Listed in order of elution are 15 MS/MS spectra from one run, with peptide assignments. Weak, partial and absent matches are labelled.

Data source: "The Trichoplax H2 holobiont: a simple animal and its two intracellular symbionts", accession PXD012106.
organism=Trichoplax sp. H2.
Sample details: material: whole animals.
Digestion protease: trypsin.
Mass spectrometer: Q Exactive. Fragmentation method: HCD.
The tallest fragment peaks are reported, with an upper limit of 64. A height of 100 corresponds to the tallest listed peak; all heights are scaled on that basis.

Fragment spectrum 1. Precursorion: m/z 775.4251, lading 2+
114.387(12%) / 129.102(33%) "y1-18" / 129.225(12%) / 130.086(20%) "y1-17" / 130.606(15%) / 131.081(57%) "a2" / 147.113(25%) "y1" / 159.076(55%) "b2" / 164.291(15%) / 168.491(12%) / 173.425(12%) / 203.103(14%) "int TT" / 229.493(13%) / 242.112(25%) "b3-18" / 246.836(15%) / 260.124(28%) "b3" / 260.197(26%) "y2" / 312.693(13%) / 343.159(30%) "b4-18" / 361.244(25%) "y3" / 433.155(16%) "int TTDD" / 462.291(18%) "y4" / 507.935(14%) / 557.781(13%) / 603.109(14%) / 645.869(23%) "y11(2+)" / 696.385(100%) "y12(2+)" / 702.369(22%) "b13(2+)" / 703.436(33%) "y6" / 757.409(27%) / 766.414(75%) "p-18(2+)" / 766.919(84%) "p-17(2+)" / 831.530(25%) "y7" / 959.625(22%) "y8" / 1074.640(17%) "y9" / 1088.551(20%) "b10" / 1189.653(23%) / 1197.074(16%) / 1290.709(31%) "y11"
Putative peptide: SATTDDKKLQTTLK
Chance of being right: 99%
Close rivals: none in contention
Mods: none | Precursor error: -0.2 ppm | Backbone bonds with an ion: 10 of 13 | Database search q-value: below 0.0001 | Observed mass: 1548.836 Da

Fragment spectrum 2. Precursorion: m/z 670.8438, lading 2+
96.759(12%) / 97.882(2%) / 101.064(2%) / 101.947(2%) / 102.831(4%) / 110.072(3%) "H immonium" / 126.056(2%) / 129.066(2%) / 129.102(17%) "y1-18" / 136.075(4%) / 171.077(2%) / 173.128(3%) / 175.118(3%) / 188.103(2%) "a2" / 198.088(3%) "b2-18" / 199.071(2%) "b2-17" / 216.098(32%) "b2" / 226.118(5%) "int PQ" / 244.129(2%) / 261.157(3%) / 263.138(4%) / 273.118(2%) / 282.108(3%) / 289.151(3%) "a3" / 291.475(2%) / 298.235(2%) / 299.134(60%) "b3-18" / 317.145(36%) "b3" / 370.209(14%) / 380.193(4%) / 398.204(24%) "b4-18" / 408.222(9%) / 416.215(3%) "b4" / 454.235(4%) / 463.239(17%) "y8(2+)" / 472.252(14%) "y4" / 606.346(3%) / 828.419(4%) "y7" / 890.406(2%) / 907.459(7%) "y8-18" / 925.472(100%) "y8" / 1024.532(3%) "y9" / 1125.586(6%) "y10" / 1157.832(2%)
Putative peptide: TNTVPQIDHSTK
Chance of being right: 90%
Close rivals: none in contention
Mods: none | Precursor error: -0.1 ppm | Backbone bonds with an ion: 5 of 11 | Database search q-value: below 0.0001 | Observed mass: 1339.673 Da

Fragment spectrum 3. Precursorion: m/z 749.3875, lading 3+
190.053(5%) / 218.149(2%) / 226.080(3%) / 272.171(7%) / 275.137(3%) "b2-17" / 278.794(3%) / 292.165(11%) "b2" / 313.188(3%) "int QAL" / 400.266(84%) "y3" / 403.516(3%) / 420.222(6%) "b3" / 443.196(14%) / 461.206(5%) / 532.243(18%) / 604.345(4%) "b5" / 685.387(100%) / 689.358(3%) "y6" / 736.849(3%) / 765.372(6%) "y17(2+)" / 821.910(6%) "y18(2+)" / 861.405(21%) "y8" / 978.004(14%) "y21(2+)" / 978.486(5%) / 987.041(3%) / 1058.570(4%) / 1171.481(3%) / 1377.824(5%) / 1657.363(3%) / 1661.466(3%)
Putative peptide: YKQALLGAAAAGGNVGDSSDPRK
Chance of being right: 90%
Close rivals: none in contention
Mods: none | Precursor error: -2.0 ppm | Backbone bonds with an ion: 7 of 22 | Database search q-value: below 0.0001 | Observed mass: 2245.141 Da

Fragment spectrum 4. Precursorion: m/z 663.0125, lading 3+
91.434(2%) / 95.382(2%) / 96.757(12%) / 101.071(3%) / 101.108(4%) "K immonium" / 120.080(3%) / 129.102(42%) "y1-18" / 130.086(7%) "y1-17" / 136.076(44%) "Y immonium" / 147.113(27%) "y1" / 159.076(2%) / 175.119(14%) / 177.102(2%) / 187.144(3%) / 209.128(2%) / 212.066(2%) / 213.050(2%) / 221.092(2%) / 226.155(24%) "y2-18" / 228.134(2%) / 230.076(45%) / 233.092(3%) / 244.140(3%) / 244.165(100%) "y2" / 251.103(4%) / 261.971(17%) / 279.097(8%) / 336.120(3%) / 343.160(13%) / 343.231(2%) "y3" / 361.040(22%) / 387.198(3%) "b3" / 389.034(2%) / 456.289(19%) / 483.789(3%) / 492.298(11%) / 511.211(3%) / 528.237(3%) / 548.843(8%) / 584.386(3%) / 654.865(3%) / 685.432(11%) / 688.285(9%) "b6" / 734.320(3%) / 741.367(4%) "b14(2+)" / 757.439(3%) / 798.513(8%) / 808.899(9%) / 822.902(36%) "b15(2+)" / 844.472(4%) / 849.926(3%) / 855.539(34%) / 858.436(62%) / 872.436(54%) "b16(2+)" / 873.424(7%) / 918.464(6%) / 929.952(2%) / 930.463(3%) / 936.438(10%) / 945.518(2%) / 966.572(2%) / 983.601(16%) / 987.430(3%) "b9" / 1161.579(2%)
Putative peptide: RTEGEDVAEARPIGYVPK
Chance of being right: 90%
Close rivals: none in contention
Mods: none | Precursor error: -0.7 ppm | Backbone bonds with an ion: 7 of 17 | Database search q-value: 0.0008 | Observed mass: 1986.016 Da

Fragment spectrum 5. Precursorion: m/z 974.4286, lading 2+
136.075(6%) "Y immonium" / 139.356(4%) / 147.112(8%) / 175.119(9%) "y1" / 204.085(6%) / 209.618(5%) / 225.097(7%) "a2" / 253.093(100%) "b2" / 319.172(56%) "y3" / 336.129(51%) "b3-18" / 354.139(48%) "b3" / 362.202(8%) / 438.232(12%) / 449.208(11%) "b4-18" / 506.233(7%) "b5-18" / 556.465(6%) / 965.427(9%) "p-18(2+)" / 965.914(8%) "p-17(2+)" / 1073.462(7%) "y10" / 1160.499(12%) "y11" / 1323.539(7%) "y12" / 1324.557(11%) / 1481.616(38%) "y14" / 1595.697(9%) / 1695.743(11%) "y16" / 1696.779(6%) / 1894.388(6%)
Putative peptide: DHTLGTYSGNYAYADGSR
Chance of being right: 90%
Close rivals: none in contention
Mods: none | Precursor error: +1.6 ppm | Backbone bonds with an ion: 8 of 17 | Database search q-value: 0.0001 | Observed mass: 1946.843 Da

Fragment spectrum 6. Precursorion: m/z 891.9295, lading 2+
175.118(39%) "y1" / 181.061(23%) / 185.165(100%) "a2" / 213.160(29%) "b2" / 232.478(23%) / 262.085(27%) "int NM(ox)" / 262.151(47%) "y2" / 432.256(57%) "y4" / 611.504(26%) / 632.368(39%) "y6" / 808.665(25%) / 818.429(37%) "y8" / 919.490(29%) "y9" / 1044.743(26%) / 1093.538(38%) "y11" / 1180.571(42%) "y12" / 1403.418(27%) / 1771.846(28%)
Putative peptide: IVENM(ox)SSSTADSLGLSR
Chance of being right: 99%
Close rivals: none in contention
Mods: oxidation on M5 | Precursor error: -1.2 ppm | Backbone bonds with an ion: 9 of 16 | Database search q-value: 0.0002 | Observed mass: 1781.844 Da

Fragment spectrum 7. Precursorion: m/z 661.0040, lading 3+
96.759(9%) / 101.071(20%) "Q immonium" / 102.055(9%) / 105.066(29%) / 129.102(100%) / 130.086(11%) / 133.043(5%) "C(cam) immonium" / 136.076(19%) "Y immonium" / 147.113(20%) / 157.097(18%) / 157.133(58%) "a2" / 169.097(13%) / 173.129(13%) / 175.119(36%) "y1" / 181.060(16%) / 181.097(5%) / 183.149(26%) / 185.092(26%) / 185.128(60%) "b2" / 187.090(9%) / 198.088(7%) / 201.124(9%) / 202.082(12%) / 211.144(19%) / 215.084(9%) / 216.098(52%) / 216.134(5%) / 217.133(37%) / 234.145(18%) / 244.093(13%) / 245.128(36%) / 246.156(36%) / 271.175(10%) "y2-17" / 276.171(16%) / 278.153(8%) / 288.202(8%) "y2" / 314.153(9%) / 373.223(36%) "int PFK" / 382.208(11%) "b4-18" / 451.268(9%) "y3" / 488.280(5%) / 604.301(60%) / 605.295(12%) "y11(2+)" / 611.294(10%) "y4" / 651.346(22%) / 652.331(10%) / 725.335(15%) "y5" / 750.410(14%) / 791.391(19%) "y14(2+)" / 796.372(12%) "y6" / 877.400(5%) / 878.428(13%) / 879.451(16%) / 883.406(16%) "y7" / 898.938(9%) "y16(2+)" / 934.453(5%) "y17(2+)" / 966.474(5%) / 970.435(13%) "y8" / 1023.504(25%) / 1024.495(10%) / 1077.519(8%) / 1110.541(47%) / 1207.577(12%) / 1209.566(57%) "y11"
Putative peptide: IASQPFKPAASSANC(cam)YLR
Chance of being right: 99%
Close rivals: none in contention
Mods: carbamidomethylation on C15 | Precursor error: +0.7 ppm | Backbone bonds with an ion: 12 of 17 | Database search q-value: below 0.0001 | Observed mass: 1979.990 Da
Apparently also in the isolation window: IPSGSEVYIEAR, charge 2, m/z 660.85; its peaks: b2 211.14, y2 246.16, y4 488.28, y5 651.35, y6 750.41, y7 879.45, y9 1023.50, y10 1110.54

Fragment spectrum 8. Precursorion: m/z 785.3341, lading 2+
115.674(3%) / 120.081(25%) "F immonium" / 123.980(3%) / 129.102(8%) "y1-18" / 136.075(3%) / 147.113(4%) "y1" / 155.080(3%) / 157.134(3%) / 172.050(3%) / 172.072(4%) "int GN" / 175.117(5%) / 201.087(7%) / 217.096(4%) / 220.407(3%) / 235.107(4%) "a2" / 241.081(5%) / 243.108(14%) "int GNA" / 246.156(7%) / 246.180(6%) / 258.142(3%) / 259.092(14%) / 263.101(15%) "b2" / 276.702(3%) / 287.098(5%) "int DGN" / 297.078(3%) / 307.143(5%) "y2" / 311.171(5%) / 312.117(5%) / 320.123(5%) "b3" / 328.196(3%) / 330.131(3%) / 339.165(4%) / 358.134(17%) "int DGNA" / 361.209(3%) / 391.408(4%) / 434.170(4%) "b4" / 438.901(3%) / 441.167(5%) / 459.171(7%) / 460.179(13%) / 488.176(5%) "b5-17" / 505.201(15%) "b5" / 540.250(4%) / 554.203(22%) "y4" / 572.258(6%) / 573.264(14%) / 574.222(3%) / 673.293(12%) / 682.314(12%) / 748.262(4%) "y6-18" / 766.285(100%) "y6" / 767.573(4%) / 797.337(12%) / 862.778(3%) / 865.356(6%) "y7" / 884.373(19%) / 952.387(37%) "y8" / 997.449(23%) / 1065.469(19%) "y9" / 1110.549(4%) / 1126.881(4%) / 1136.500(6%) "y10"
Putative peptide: FDGNAISVPDSC(cam)C(cam)K
Chance of being right: 99%
Close rivals: none in contention
Mods: carbamidomethylation on C12 and carbamidomethylation on C13 | Precursor error: -4.0 ppm | Backbone bonds with an ion: 10 of 13 | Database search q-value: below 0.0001 | Observed mass: 1568.654 Da

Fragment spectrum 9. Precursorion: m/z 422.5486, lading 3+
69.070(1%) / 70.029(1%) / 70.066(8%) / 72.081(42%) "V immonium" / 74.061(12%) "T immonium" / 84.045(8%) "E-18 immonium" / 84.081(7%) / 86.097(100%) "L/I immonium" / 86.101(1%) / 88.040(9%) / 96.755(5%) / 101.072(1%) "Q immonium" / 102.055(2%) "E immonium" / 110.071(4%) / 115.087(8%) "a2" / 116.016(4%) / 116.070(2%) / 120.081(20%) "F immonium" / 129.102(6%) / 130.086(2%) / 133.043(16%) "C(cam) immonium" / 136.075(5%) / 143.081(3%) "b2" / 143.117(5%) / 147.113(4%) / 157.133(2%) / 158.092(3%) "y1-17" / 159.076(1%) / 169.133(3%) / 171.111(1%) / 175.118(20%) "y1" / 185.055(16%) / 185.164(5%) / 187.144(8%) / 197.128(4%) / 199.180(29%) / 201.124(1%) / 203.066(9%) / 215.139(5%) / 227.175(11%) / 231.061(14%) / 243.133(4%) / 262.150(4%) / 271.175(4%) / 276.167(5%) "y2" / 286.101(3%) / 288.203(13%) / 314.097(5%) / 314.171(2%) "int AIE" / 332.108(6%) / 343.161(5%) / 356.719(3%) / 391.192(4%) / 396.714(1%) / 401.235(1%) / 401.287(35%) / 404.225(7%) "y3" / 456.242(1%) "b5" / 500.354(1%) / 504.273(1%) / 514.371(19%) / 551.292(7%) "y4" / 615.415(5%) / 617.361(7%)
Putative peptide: AAIEAVC(cam)FQTR
Chance of being right: 80%
Close rivals: none in contention
Observed mass: 1264.624 Da
Apparently also in the isolation window: DDTLILR, charge 2, m/z 423.24; its peaks: b2 231.06, y2 288.20, b3 332.11, y3 401.29, y4 514.37, y5 615.42

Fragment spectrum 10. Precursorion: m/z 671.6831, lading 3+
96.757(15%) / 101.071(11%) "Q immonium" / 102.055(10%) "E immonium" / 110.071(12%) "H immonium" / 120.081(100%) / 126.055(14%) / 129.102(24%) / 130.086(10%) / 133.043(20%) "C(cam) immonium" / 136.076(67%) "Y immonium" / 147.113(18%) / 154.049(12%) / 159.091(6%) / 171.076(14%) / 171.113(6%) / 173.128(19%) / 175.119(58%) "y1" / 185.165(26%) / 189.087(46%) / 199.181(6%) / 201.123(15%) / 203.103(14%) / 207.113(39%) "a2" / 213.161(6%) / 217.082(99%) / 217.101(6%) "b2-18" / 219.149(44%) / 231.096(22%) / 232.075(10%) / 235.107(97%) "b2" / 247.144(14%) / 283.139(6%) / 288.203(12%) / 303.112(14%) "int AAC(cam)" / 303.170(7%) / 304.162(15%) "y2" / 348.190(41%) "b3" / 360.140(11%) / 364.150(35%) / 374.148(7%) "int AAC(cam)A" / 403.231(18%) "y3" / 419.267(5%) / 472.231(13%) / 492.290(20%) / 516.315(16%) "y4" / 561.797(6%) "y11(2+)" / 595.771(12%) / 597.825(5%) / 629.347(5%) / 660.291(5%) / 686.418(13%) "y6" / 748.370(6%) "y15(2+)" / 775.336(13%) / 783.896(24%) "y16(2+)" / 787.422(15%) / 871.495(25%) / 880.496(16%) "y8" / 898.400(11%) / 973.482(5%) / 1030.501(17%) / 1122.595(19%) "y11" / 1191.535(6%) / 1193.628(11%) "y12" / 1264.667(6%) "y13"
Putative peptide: YALVAAC(cam)AAGGQGHGIIVER
Chance of being right: 99%
Close rivals: none in contention
Mods: carbamidomethylation on C7 | Precursor error: +0.6 ppm | Backbone bonds with an ion: 13 of 19 | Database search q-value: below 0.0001 | Observed mass: 2012.027 Da
Apparently also in the isolation window: SEFVTEEC(cam)GGEGTHGFLR, charge 3, m/z 671.30; its peaks: b2 217.08, y2 288.20, b3 364.15, y4 492.29, y5 629.35, y7 787.42, y9 973.48, y10 1030.50

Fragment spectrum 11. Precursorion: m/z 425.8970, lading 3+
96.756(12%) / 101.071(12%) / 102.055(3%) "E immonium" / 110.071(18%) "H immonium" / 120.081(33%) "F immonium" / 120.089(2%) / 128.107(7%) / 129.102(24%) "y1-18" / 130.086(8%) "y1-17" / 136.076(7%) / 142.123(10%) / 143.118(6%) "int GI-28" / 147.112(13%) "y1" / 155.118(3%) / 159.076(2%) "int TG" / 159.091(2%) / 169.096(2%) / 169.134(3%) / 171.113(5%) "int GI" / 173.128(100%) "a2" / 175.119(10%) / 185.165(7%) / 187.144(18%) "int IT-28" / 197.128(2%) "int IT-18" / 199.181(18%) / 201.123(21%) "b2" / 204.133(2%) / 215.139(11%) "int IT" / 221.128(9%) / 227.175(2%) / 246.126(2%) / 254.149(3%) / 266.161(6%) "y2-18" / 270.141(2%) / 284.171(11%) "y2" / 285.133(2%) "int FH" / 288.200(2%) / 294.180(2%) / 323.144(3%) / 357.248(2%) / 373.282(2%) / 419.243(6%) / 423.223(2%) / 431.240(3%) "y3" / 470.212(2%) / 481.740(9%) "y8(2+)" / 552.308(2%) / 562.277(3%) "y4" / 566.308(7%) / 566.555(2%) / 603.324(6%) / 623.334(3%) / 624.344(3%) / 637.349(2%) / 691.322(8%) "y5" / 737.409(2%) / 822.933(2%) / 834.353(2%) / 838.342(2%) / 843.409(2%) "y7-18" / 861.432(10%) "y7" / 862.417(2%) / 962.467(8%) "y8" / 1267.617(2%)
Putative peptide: TVITGIEMFHK
Chance of being right: 99%
Close rivals: none in contention
Mods: none | Precursor error: -0.1 ppm | Backbone bonds with an ion: 8 of 10 | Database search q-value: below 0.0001 | Observed mass: 1274.669 Da

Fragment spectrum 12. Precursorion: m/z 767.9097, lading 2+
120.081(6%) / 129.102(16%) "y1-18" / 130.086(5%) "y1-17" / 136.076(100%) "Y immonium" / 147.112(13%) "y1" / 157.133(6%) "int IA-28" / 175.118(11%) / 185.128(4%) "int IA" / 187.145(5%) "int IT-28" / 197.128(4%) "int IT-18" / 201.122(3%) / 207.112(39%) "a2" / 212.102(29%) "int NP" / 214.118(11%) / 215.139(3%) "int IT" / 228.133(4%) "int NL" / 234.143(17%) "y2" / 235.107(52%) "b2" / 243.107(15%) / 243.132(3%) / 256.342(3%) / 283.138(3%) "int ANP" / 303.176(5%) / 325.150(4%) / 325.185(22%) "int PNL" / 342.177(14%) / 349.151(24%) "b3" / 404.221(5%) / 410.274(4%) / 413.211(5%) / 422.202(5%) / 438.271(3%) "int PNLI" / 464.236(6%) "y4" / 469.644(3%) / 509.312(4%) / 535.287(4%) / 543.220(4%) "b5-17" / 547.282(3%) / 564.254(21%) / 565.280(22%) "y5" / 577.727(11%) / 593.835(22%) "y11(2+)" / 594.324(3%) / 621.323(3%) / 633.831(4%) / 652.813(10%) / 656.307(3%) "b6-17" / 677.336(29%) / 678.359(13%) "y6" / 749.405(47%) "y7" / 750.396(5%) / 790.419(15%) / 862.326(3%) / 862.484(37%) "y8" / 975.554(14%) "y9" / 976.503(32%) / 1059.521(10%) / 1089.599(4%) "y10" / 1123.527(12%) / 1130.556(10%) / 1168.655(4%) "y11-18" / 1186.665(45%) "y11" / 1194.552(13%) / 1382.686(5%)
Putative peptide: YANPNLIAITTESK
Chance of being right: 99%
Close rivals: none in contention
Mods: none | Precursor error: +0.6 ppm | Backbone bonds with an ion: 11 of 13 | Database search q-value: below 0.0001 | Observed mass: 1533.805 Da
Apparently also in the isolation window: VNQAM(ox)WLLC(cam)TGAR, charge 2, m/z 768.38; its peaks: y1 175.12, b2 214.12, y3 303.18, b3 342.18, y4 404.22, b4 413.21, y5 564.25, y6 677.34, y7 790.42, y8 976.50, y9 1123.53

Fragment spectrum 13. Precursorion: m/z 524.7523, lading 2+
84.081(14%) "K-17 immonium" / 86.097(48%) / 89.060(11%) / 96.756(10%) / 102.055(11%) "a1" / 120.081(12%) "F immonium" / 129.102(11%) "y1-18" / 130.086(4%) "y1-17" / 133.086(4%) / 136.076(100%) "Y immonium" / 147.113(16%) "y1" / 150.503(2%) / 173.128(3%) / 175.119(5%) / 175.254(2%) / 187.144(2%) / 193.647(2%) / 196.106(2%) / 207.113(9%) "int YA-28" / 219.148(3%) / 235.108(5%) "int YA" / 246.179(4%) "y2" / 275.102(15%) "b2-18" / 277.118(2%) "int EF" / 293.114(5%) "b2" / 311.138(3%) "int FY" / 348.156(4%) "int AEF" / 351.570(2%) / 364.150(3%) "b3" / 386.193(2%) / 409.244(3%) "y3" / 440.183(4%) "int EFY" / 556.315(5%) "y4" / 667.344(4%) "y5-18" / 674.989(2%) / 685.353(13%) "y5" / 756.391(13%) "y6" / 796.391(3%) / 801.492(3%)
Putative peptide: (ac)-SYAEFYVK
Chance of being right: 99%
Close rivals: none in contention
Mods: acetylation on the N-terminus | Precursor error: -1.2 ppm | Backbone bonds with an ion: 6 of 7 | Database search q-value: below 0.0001 | Observed mass: 1047.490 Da

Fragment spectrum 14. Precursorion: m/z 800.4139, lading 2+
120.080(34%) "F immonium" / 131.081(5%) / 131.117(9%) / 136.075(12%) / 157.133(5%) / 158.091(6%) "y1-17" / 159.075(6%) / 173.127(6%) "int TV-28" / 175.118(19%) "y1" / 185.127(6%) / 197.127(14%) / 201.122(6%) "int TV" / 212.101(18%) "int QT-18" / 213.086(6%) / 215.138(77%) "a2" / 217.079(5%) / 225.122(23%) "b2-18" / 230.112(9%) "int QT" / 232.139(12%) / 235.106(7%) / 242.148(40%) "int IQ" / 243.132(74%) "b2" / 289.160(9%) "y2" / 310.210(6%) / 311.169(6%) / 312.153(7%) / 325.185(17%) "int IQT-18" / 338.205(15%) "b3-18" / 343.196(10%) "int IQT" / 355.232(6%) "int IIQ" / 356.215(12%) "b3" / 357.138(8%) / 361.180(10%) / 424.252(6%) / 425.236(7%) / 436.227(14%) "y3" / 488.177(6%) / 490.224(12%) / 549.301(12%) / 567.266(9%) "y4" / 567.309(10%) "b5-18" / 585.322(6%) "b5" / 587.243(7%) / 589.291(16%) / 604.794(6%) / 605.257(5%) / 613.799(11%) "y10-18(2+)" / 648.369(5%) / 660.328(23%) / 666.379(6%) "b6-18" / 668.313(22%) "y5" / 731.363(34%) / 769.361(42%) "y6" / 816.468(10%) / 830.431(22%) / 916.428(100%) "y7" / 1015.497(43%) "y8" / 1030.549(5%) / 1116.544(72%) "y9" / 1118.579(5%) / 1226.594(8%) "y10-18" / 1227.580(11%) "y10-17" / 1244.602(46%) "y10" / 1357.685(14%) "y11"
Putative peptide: EIIQTVFTTMFNR
Chance of being right: 99%
Close rivals: none in contention
Mods: none | Precursor error: +0.4 ppm | Backbone bonds with an ion: 11 of 12 | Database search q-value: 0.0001 | Observed mass: 1598.813 Da

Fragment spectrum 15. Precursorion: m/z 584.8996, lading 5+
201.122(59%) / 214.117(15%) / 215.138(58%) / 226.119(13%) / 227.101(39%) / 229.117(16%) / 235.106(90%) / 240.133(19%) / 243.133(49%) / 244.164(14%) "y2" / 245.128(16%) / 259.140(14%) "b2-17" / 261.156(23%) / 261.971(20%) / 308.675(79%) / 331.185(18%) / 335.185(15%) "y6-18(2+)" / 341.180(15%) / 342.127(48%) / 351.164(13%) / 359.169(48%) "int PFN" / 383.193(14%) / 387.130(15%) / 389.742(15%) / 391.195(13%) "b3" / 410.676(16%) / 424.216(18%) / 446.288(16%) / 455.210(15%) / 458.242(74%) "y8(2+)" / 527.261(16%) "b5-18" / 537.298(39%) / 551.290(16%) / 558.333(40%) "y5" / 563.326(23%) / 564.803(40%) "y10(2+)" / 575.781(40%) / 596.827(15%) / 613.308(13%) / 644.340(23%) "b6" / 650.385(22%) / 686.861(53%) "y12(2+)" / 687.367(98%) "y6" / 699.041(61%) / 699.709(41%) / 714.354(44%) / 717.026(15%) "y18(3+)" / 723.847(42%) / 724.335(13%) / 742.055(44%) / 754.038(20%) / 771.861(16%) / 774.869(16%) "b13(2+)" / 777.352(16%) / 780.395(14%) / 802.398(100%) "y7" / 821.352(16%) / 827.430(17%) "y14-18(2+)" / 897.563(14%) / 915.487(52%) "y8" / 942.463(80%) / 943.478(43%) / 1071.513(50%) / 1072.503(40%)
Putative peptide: FKDGPVQSDM(ox)KLWPFNVIDEGTRPK
Chance of being right: 90%
Close rivals: none in contention
Mods: oxidation on M10 | Precursor error: +0.9 ppm | Backbone bonds with an ion: 10 of 24 | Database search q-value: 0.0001 | Observed mass: 2919.462 Da